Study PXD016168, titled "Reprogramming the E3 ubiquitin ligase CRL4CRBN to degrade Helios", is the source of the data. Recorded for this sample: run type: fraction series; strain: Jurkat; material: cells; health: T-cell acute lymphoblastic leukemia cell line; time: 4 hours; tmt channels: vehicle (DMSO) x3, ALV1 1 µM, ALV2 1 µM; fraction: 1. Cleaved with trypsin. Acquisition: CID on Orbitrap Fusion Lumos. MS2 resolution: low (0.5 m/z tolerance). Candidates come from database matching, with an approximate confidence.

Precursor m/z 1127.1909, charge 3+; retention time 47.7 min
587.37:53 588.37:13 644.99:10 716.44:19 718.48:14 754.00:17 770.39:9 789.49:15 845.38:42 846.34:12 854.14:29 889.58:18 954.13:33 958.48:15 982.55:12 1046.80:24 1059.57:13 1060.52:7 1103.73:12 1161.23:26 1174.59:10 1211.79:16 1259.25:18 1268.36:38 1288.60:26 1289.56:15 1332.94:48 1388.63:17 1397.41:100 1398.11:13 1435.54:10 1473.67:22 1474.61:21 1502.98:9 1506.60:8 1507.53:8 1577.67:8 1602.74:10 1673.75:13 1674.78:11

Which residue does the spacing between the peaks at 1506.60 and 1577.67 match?
The separation is 71.07, consistent with alanine (A) at residue mass 71.04.

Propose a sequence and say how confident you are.
1. (tmt)-DSSHNSTNSEFAAEAEGQNDTIEEPNK(tmt) | 99%

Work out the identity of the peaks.
y3 (587.37); y3 isotope (588.37); b10^2 or y9^2 (644.99); y4 (716.44); b11^2 (718.48); b12^2 (754.00); b5 (770.39); b13^2 (789.49); y5 (845.38); y5 isotope (846.34); b14^2 (854.14); b15^2 (889.58); b16^2 (954.13); y6 (958.48); b17^2 (982.55); y17^2 or b18^2 (1046.80); y7 (1059.57); y7 isotope (1060.52); b19^2 (1103.73); b20^2 (1161.23); y8 (1174.59); y20^2 or b21^2 (1211.79); b22-H2O^2 (1259.25); b22^2 (1268.36); y9 (1288.60); y9 isotope (1289.56); b23^2 (1332.94); b24^2 (1397.41); b11 (1435.54); y11 (1473.67); b26^2 (1502.98); b12 (1506.60); b12 isotope (1507.53); b13 (1577.67); y12 (1602.74); y13 (1673.75); y13 isotope (1674.78)

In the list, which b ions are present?
b5, b11, b12, b13, b14, b15, b16, b17, b19, b20, b22, b23, b24 and b26.